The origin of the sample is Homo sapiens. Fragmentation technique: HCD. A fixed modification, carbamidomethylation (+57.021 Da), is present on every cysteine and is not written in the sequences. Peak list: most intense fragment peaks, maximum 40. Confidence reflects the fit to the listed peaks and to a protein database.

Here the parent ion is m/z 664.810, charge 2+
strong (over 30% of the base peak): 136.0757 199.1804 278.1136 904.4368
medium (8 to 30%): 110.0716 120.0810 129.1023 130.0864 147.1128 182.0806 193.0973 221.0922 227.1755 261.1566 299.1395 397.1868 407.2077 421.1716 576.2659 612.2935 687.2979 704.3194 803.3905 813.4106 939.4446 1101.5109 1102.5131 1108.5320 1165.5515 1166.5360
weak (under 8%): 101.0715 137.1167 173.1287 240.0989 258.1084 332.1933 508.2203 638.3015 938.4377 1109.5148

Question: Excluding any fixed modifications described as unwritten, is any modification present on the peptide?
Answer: Yes, the peptide bears deamidation on N8.

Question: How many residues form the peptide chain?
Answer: Peptide length = 12 residues.

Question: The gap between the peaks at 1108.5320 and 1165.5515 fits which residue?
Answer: The step is 57.0195; glycine (G) has residue mass 57.0215 and matches it.

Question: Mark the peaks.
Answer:
147.1128,y1 +K
261.1566,y2 +N
332.1933,y3 +A
576.2659,y5 +N[Deamidated]E
704.3194,y6 +Q
803.3905,y7 +V
904.4368,y8 +T
1108.5320,y10 +GF
1165.5515,y11 +G
221.0922,b2 +YG
278.1136,b3 +G
129.1023,y1-H2O
130.0864,y1-NH3
687.2979,y6-NH3
508.2203,b5-H2O
193.0973,a2
101.0715,immonium Q
120.0810,immonium F
136.0757,immonium Y

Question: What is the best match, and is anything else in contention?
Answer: YGGFTVQN[Deamidated]EANK
Assignment confidence: probable

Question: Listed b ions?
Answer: b2 and b3.

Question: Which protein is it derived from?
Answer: Fibrinogen beta chain (FGB, P02675), residues 356 to 367.

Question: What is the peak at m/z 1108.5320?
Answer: m/z 1108.5320 is identified as y10, representing the last 10 residues (GFTVQNEANK), charge 1+.